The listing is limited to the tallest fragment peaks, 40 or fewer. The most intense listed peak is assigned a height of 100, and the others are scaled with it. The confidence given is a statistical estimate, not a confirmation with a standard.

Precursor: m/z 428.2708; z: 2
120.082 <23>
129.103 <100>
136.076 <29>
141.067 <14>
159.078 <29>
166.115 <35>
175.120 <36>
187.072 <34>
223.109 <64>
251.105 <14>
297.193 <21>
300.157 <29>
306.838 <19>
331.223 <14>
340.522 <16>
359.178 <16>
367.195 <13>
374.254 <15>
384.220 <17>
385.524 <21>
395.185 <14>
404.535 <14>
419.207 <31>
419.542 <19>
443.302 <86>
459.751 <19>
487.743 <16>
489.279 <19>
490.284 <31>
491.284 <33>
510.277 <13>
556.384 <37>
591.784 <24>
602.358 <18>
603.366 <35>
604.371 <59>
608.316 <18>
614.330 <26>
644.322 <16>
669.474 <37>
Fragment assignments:
443.302,y(4)
556.384,y(5) +L
669.474,y(6) +I
187.072,b(2) +GE
300.157,b(3) +I
129.103,y(1)-H2O
159.078,a(2)
297.193,int. PAK
Potential peptides: {"GEILPAKK": "90%"}
Calculated monoisotopic mass: 854.5226 Da
Precursor error: +5.2 ppm
Matched intensity: 33%

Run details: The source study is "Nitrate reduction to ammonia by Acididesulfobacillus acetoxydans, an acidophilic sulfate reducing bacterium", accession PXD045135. Sampled organism(s): Acididesulfobacillus acetoxydans. Sample details: strain: DSM 29876; material: cells; medium: anoxic basal medium with glycerol and yeast extract; time: mid-exponential phase; treatment: nitrate as electron acceptor (20 mM nitrate). Digestion protease: trypsin. The instrument in this experiment was Orbitrap Exploris 480; ions were fragmented by HCD.